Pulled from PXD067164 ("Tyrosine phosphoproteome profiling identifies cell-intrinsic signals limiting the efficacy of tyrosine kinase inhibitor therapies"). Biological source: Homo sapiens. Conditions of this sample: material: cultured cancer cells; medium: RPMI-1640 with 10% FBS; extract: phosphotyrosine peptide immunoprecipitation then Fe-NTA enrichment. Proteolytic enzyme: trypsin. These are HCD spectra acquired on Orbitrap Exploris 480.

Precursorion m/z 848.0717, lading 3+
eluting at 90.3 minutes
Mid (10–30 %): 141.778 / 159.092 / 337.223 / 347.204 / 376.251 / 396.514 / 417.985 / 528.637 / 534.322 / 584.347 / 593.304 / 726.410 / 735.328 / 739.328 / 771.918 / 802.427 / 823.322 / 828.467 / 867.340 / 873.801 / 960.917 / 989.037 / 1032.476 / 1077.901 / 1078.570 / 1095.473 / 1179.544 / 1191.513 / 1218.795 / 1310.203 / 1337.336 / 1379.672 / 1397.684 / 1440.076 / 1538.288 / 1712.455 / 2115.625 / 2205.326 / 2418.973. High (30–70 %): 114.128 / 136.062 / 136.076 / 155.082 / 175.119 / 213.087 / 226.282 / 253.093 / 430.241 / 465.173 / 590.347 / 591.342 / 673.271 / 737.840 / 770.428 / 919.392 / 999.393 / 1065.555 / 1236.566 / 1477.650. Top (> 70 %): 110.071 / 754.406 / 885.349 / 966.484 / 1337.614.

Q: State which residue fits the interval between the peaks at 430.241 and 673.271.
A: With a residue mass of 243.030, tyrosine (Y) with phosphorylation matches the gap of 243.030.

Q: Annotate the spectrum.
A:
885.349  y7+
966.484  b6+
754.406  b4+
136.076  imm. Y
1065.555  b7+
591.342  b3+
673.271  y5+
430.241  y4+
175.119  y1+
1477.650  y13+
999.393  y8+
739.328  y13++
726.410  a4+
534.322  b2+
867.340  y7-H2O+
593.304  int PGPLNN

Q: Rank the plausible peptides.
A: (+304.21)-TQGYPDVPGPLNNPDY(+79.97)PGTR (99%)